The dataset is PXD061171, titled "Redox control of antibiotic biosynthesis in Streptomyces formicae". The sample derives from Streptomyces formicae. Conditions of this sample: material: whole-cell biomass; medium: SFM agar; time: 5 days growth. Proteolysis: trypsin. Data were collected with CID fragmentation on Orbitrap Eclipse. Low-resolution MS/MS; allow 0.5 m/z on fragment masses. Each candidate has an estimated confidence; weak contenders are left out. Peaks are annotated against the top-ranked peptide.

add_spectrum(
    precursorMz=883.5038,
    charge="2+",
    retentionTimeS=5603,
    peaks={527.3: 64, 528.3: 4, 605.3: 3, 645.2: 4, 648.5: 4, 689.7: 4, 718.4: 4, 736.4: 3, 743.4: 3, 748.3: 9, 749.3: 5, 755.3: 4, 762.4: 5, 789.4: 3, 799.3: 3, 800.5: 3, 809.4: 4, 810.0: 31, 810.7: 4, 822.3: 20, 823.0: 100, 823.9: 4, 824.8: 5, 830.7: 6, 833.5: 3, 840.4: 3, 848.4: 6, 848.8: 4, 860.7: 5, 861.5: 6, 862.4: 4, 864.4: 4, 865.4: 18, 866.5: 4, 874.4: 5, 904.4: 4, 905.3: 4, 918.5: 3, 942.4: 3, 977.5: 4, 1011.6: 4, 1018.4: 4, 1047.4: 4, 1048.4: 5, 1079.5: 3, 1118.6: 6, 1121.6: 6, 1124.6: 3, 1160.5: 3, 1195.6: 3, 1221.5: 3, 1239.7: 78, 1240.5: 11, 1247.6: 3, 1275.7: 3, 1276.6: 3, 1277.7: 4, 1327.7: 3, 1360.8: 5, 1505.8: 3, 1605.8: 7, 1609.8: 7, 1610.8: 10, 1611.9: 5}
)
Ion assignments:
m/z 1239.7: b8
m/z 527.3: y5
m/z 1240.5: b8 13C
m/z 1118.6: y10
m/z 1360.8: y12
m/z 528.3: y5 13C
m/z 648.5: b3
m/z 1011.6: b6
m/z 755.3: y7
m/z 1124.6: b7
m/z 1247.6: y11
m/z 918.5: y8
What it could be:
- [TMTpro]-TLESLYLDPLAAR 99%
Mods: a TMTpro tag on the N-terminus | Precursor mass error: -0.9 ppm | Bond coverage: 7 of 12 | Protein: Altered inheritance of mitochondria protein 6 (KY5_0770c, A0A291Q2Q2) | Protein's organism: Streptomyces formicae | Precursor neutral mass: 1764.993 Da